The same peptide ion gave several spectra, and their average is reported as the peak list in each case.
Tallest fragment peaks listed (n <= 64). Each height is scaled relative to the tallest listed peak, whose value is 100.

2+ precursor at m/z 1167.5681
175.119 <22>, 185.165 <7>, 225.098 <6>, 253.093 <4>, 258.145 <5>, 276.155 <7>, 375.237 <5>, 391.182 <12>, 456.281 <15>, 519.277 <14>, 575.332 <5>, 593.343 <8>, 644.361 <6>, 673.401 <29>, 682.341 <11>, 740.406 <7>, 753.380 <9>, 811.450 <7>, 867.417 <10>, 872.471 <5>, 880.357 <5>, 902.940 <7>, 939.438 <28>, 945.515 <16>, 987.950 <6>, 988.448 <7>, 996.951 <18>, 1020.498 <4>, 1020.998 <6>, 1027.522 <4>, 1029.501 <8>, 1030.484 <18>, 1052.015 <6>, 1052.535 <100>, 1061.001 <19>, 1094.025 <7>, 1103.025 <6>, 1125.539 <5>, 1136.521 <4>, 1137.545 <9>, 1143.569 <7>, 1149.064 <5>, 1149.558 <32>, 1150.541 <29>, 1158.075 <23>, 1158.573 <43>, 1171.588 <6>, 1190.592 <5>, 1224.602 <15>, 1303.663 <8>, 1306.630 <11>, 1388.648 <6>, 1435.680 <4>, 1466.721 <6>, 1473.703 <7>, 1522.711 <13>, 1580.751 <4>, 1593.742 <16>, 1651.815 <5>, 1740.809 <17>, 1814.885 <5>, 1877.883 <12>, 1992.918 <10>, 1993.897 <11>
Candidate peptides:
- VIKN[+0.9840]HFASEYIYN[+0.9840]AYKDEK, probability 0.99
Modifications: deamidation on N4 and deamidation on N13
Theoretical neutral mass: 2333.1216 Da
Intensity explained: 25%
Protein match: Bifunctional aldehyde-alcohol dehydrogenase AdhE (adhE, P0A9Q7)
Location: 66-84
Residues the ladder does not order: V1-K3, S8-E9, E18-K19
Peak annotations:
175.119 <22> [unassigned], 185.165 <7> [a2], 225.098 <6> [unassigned], 253.093 <4> [unassigned], 258.145 <5> [y2-H2O], 276.155 <7> [y2], 375.237 <5> [unassigned], 391.182 <12> [y3], 456.281 <15> [b4], 519.277 <14> [y4], 575.332 <5> [b5-H2O], 593.343 <8> [b5], 644.361 <6> [unassigned], 673.401 <29> [unassigned], 682.341 <11> [y5], 740.406 <7> [b6], 753.380 <9> [y6], 811.450 <7> [b7], 867.417 <10> [unassigned], 872.471 <5> [unassigned], 880.357 <5> [unassigned], 902.940 <7> [unassigned], 939.438 <28> [unassigned], 945.515 <16> [unassigned], 987.950 <6> [unassigned], 988.448 <7> [y16-H2O(2+)], 996.951 <18> [unassigned], 1020.498 <4> [unassigned], 1020.998 <6> [b17-H2O(2+)], 1027.522 <4> [b9], 1029.501 <8> [unassigned], 1030.484 <18> [unassigned], 1052.015 <6> [unassigned], 1052.535 <100> [unassigned], 1061.001 <19> [unassigned], 1094.025 <7> [unassigned], 1103.025 <6> [unassigned], 1125.539 <5> [unassigned], 1136.521 <4> [unassigned], 1137.545 <9> [unassigned], 1143.569 <7> [unassigned], 1149.064 <5> [unassigned], 1149.558 <32> [unassigned], 1150.541 <29> [unassigned], 1158.075 <23> [unassigned], 1158.573 <43> [prec-H2O(2+)], 1171.588 <6> [unassigned], 1190.592 <5> [b10], 1224.602 <15> [unassigned], 1303.663 <8> [b11], 1306.630 <11> [unassigned], 1388.648 <6> [unassigned], 1435.680 <4> [unassigned], 1466.721 <6> [b12], 1473.703 <7> [unassigned], 1522.711 <13> [unassigned], 1580.751 <4> [unassigned], 1593.742 <16> [unassigned], 1651.815 <5> [unassigned], 1740.809 <17> [unassigned], 1814.885 <5> [unassigned], 1877.883 <12> [unassigned], 1992.918 <10> [unassigned], 1993.897 <11> [y16]

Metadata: Origin (species): Escherichia coli. Method used for fragmentation: HCD.